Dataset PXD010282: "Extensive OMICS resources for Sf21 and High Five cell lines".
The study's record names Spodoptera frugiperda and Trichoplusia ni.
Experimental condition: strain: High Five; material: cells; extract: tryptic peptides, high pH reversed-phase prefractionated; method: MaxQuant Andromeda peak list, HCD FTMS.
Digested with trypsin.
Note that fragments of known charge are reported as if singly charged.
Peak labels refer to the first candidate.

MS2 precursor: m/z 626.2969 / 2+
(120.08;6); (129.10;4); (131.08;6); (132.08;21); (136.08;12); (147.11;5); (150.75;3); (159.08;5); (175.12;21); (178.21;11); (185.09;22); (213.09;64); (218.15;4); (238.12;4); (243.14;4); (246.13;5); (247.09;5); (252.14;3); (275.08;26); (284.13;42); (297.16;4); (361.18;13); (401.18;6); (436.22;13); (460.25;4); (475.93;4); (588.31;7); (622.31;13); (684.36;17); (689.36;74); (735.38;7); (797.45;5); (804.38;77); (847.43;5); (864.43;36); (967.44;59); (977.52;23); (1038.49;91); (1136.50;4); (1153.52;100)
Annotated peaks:
ion	m/z
y7+	864.43
b2+	275.08
y8+	977.52
y4+	436.22
y5+	622.31
y6+	735.38
y1+	147.11
a2+	247.09
y2+	218.15
y1-H2O+	129.10
Best candidate: NC[+57.0215]IELWSMAK (prob. 99%)
Elemental formula: C54H86N14O16S2
Precursor error: +0.4 ppm
Bonds covered: 7 of 9
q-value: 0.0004
Source protein: tRNA (guanine(10)-N(2))-methyltransferase TRMT11 (LOC113493410, A0A7E5VFX7)
Organism: Trichoplusia ni
Order taken from the database: N1-C2, S7-M8